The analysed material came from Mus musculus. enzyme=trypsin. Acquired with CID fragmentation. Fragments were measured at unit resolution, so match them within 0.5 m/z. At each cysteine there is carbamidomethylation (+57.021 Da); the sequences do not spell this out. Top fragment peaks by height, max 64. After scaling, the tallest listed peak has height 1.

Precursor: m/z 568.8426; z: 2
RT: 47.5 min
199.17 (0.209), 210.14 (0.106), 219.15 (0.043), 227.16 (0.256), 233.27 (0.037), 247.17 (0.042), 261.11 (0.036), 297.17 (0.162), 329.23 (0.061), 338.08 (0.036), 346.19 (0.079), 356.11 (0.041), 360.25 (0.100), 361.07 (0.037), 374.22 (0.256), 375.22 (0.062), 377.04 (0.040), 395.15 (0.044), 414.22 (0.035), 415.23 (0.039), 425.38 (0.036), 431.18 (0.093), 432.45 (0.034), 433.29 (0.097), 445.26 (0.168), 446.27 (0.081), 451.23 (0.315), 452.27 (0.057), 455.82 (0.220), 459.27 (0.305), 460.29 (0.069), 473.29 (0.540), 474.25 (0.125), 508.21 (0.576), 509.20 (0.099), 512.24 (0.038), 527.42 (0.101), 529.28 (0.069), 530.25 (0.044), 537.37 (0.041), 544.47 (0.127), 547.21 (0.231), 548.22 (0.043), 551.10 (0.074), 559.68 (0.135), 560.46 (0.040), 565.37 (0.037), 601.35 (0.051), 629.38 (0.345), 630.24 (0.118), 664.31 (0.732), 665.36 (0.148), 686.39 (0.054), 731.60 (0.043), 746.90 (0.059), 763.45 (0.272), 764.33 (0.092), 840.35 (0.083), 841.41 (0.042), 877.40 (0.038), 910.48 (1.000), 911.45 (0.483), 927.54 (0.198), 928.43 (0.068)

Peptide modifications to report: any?
Yes. Modification entry: a heavy SILAC label on K12.

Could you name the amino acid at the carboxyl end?
Lysine (K)

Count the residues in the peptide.
It contains 12 residues.

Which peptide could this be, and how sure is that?
1. IIFVVGGPGSGK[Label:13C(6)], 99%

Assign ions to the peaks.
y2 +GK[Label:13C(6)] 210.14
y3 +S 297.17
y5 +PG 451.23
y6 +G 508.21
y7 +G 565.37
y8 +V 664.31
y9 +V 763.45
y10 +F 910.48
y10++ 455.82
y11++ +I 512.24
b2 +II 227.16
b3 +F 374.22
b4 +V 473.29
b6 +VG 629.38
b7 +G 686.39
b9 +PG 840.35
b10 +S 927.54
y5-H2O 433.29
y7-H2O 547.21
a2 199.17
a3 346.19
a4 445.26
a6 601.35
parent-H2O++ 559.68
b3 isotope 375.22
y5 isotope 452.27
b4 isotope 474.25
y6 isotope 509.20
b6 isotope 630.24
y8 isotope 665.36
y9 isotope 764.33
b9 isotope 841.41
y10 isotope 911.45
b10 isotope 928.43